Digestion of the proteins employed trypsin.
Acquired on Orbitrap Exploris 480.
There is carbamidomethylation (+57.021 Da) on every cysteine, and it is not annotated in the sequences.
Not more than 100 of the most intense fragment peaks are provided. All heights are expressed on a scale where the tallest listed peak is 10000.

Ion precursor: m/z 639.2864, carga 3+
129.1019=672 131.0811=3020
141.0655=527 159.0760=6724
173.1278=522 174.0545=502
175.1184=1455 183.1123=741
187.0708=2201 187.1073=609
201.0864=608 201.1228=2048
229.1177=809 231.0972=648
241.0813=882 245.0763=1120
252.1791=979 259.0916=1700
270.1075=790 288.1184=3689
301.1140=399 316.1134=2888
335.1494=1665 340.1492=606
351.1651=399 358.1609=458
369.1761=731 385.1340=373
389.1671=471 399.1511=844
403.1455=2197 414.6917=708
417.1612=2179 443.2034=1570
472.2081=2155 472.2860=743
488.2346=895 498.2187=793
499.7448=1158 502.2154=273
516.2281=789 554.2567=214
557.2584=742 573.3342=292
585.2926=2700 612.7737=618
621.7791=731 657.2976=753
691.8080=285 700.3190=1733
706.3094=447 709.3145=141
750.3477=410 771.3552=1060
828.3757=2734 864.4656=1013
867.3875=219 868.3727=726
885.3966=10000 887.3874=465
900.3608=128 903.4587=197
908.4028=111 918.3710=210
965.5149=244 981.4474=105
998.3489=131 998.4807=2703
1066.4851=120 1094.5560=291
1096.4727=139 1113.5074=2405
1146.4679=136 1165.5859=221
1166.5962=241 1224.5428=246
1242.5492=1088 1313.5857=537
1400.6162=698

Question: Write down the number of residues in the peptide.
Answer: 18 residues long.

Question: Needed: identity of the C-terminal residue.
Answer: R, arginine.

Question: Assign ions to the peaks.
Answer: y1 175.12, y2 335.15, y3 472.21, y4 585.29, y5 700.32, y6 771.36, y7 828.38, y7^2 414.69, y8 885.40, y8^2 443.20, y9 998.48, y9^2 499.74, y10 1113.51, y10^2 557.26, y11 1242.55, y11^2 621.78, y12 1313.59, y12^2 657.30, y13 1400.62, y14^2 750.35, b2 159.08, b3 288.12, b4 417.16, b5 516.23, b9 918.37, y8-H2O 867.39, y8-NH3 868.37, y9-NH3 981.45, y10-NH3 1096.47, y11-H2O 1224.54, y11-H2O^2 612.77, y13-H2O^2 691.81, b2-H2O 141.07, b3-H2O 270.11, b4-H2O 399.15, b5-H2O 498.22, b9-H2O 900.36, a2 131.08, a4 389.17, a5 488.23, GE internal 187.07, VS internal 187.11, AE internal 201.09, EV-CO internal 201.12, EV internal 229.12, EE-CO internal 231.10, EE-H2O internal 241.08, ED internal 245.08, EE internal 259.09, GGAD internal 301.11, GEE internal 316.11, EEV-H2O internal 340.15, EEV internal 358.16, SAED internal 403.15

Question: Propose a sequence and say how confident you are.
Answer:
* TGEEVSAEDLGGADLHCR [very strong, 99%]

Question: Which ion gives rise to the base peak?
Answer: Peak m/z 885.3966 -> y8: the last 8 residues (GGADLHCR), charge 1+.